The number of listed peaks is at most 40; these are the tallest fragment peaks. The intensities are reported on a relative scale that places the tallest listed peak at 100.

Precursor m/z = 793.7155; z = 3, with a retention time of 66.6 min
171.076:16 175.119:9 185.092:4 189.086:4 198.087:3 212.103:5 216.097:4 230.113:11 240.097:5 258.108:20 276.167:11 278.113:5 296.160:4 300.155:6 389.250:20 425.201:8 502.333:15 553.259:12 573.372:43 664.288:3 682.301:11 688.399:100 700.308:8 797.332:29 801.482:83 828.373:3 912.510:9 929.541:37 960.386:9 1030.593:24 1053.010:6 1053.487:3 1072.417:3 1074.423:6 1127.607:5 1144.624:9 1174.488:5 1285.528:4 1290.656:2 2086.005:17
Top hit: STSPPTEQEDYNTQIDALLTR (firm, 99%)
Matched intensity: 88% | Bonds covered: 13 of 20 | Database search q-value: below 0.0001 | Residues whose order the peaks leave open: S1-T2, S3-E7, E9-Y11
Interpreted peaks:
171.076 16 b2-18
175.119 9 y1
185.092 4 internal-SP
189.086 4 b2
198.087 3 internal-NT-18
212.103 5 internal-TQ-18
216.097 4 internal-NT
230.113 11 internal-TQ
240.097 5 ?
258.108 20 b3-18
276.167 11 y2
278.113 5 internal-YN
296.160 4 internal-PPT
300.155 6 internal-IDA
389.250 20 y3
425.201 8 internal-PPTE
502.333 15 y4
553.259 12 b6-18
573.372 43 y5
664.288 3 ?
682.301 11 b7-18
688.399 100 y6
700.308 8 b7
797.332 29 ?
801.482 83 y7
828.373 3 b8
912.510 9 y8-17
929.541 37 y8
960.386 9 ?
1030.593 24 y9
1053.010 6 ?
1053.487 3 ?
1072.417 3 ?
1074.423 6 ?
1127.607 5 y10-17
1144.624 9 y10
1174.488 5 ?
1285.528 4 ?
1290.656 2 y11-17
2086.005 17 y18-18

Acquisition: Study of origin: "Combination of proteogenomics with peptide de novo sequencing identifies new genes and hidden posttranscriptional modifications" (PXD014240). Species sampled: Sordaria macrospora. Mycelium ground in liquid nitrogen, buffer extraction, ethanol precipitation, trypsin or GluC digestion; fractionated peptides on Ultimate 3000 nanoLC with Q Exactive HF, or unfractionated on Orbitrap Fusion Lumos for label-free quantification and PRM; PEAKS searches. The sample: strain: R19027 (wild type); genotype: wild type; genome: PRJNA391581; material: mycelium; time: 7 days; medium: BMM liquid medium; method: trypsin digestion, pH 8. The digest was prepared with trypsin.